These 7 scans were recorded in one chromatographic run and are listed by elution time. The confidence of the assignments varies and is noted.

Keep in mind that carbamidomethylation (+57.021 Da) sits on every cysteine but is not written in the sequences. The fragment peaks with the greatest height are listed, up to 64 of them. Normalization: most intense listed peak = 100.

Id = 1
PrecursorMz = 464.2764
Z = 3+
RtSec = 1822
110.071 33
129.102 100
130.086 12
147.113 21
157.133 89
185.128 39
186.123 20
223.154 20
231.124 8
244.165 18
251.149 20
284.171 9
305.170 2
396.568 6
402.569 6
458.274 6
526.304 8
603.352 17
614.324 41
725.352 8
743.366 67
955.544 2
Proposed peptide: GKHIITSKIEHK, probability 0.45; or GKHLITSKIEHK, probability 0.45
Assignments under the best match: 110.071 -> imm(H) | 129.102 -> y1-H2O | 130.086 -> y1-NH3 | 147.113 -> y1 | 186.123 -> b2 | 284.171 -> y2 | 305.170 -> b3-H2O | 402.569 -> y10 3+ | 458.274 -> p-H2O 3+ | 603.352 -> y10 2+

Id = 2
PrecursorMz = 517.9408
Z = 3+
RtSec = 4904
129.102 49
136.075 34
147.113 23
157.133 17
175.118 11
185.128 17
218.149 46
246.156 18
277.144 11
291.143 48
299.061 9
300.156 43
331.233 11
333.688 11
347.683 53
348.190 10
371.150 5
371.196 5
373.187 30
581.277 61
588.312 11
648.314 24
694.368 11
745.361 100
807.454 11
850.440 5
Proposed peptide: ERASHLLPMAAEAR, probability 0.90
From protein: Nuclease SbcCD subunit C (sbcC, Q88LB1)
Location: 220-233
Organism: Pseudomonas putida
Assignments: 175.118 -> y1 | 246.156 -> y2 | 291.143 -> b5 2+ | 347.683 -> b6 2+ | 373.187 -> y7 2+ | 581.277 -> b5 | 648.314 -> y6 | 694.368 -> b6 | 745.361 -> y7 | 807.454 -> b7

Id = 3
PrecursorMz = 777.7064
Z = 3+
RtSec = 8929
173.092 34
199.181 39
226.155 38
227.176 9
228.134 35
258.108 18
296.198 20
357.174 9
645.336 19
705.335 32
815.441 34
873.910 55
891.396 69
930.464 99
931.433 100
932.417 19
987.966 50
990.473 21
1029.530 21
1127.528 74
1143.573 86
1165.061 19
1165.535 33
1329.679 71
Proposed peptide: VGAELDGSQAYIHVADAAEMQR, probability 0.90
From protein: Lipoprotein releasing system, permease protein (lolE, Q88KY3)
Location: 194-215
Organism: Pseudomonas putida
Assignments: 228.134 -> b3 | 258.108 -> int GAE | 357.174 -> b4 | 705.335 -> y6 | 873.910 -> y16 2+ | 891.396 -> y8 | 931.433 -> y17 2+ | 987.966 -> y18 2+ | 990.473 -> y9 | 1127.528 -> y10

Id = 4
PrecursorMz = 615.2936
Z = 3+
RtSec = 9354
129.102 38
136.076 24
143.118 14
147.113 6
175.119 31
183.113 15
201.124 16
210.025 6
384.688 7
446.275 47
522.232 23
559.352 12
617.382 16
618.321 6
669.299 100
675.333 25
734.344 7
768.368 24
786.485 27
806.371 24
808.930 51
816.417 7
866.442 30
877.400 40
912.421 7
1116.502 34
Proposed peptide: HESPAFVAQAMADNLDK, probability 0.90
From protein: N-succinyl-L,L-diaminopimelate aminotransferase alternative (dapC, Q88MI3)
Location: 41-57
Organism: Pseudomonas putida
Assignments: 129.102 -> y1-H2O | 147.113 -> y1 | 384.688 -> b7 2+ | 522.232 -> b5 | 669.299 -> b6 | 675.333 -> y6 | 768.368 -> b7 | 806.371 -> y7
Likely co-fragmented peptide: LDGSRPGDGGFGLGLSIAR [z=3] - 175.119 -> y1 | 446.275 -> y4 | 786.485 -> y8 | 912.421 -> b10 | 1116.502 -> b12

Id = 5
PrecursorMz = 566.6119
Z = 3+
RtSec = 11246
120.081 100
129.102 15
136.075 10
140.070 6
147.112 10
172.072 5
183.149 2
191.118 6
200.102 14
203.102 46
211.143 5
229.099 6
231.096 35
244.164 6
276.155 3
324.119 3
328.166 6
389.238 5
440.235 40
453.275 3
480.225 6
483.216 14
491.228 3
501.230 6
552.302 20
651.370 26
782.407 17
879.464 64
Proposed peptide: TEAGAAFGNPMVYLEK, probability 0.99
From protein: Biotin carboxylase (accC, Q88QD6)
Location: 190-205
Organism: Pseudomonas putida
Assignments: 120.081 -> imm(F) | 129.102 -> y1-H2O | 136.075 -> imm(Y) | 147.112 -> y1 | 172.072 -> int GN | 200.102 -> int AGA | 203.102 -> a2 | 229.099 -> int PM | 231.096 -> b2 | 276.155 -> y2 | 328.166 -> int PMV | 389.238 -> y3 | 440.235 -> y7 2+ | 483.216 -> b6-H2O | 491.228 -> int PMVY | 501.230 -> b6 | 552.302 -> y4 | 651.370 -> y5 | 782.407 -> y6 | 879.464 -> y7

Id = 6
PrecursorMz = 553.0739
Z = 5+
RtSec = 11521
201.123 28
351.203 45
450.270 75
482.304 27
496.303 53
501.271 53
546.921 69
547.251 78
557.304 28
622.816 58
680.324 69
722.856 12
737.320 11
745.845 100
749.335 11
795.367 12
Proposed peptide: SREALQESLSAVMDNEADELELRR, probability 0.60
Assignments: 201.123 -> int SL | 501.271 -> y8 2+ | 557.304 -> b5 | 622.816 -> y10 2+ | 680.324 -> y11 2+ | 745.845 -> y12 2+

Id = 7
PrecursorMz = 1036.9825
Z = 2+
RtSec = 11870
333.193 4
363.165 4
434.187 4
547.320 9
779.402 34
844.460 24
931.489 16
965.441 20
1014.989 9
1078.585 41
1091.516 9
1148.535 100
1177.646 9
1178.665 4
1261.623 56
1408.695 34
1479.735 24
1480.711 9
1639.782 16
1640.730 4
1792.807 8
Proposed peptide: FTNACAFLGCSPAELTWK, probability 0.99
From protein: L-threonine aldolase (ltaE, Q88R13)
Location: 178-195
Organism: Pseudomonas putida
Assignments: 333.193 -> y2 | 363.165 -> b3 | 547.320 -> y4 | 844.460 -> y7 | 931.489 -> y8 | 1091.516 -> y9 | 1148.535 -> y10 | 1261.623 -> y11 | 1408.695 -> y12 | 1479.735 -> y13 | 1639.782 -> y14

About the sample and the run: The sample derives from Pseudomonas putida KT2440. Experimental condition: strain: PaW85 (KT2440 isogenic); material: whole cells; genotype: wild type; medium: M9 glucose + casamino acids; time: mid-log phase. The peptides come from proteins digested with trypsin. Measurements were performed with LTQ Orbitrap XL as the instrument.